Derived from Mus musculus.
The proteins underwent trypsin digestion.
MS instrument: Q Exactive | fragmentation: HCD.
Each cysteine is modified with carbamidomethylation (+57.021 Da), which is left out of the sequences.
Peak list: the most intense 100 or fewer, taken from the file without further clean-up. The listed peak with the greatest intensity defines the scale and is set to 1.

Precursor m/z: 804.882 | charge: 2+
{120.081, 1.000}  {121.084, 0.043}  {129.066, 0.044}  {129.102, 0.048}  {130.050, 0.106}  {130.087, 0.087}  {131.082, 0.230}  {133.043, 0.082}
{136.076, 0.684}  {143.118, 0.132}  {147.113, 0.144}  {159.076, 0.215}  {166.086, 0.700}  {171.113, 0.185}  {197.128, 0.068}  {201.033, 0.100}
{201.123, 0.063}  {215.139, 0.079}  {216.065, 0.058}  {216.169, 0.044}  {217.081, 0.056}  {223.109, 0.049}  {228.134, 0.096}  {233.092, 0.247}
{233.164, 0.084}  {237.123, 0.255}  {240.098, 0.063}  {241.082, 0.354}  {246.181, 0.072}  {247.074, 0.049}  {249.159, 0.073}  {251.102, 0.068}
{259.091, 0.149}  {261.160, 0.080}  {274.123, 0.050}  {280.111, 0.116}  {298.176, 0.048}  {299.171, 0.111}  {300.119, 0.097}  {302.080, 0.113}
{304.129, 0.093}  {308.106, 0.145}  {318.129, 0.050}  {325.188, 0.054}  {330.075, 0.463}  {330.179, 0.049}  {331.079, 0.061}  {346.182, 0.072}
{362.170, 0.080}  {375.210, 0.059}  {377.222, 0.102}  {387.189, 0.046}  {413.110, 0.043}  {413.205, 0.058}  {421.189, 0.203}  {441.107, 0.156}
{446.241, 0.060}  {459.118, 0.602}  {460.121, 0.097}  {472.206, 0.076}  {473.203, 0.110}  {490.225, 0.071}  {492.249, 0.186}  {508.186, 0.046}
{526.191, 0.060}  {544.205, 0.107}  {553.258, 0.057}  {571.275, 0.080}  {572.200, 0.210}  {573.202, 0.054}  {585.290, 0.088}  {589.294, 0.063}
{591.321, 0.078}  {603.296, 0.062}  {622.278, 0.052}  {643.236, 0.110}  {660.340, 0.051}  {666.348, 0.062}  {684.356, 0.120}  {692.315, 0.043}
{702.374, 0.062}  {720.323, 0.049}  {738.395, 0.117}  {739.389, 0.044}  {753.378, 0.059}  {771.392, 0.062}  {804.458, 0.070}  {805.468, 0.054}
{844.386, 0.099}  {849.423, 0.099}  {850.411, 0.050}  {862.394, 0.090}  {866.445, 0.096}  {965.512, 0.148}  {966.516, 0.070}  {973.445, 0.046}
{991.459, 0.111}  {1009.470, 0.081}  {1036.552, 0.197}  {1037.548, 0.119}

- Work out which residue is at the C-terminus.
  Residue: phenylalanine (F).

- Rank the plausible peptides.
  VATDTTLCFLYSAF
Assignment confidence: 0.99

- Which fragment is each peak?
  120.081 immonium F, 166.086 y1, 136.076 immonium Y, 237.123 y2, 421.189 int. LCF, 171.113 b2, 143.118 a2, 684.356 b7-H2O, 991.459 b9-H2O, 844.386 b8-H2O, 300.119 int. TDT-H2O, 862.394 b8, 133.043 immonium C(cam), 1009.470 b9, 571.275 b6-H2O, 589.294 b6, 702.374 b7, 318.129 int. TDT, 387.189 b4, 121.084 immonium F iso1

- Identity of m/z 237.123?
  Peak at m/z 237.123, assigned y2: the last 2 residues (AF), charge 1+.

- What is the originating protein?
  Protein-glutamine gamma-glutamyltransferase 4 (Tgm4, Q8BZH1), residues 562 to 575.

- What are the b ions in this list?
  b2, b4, b6, b7, b8 and b9.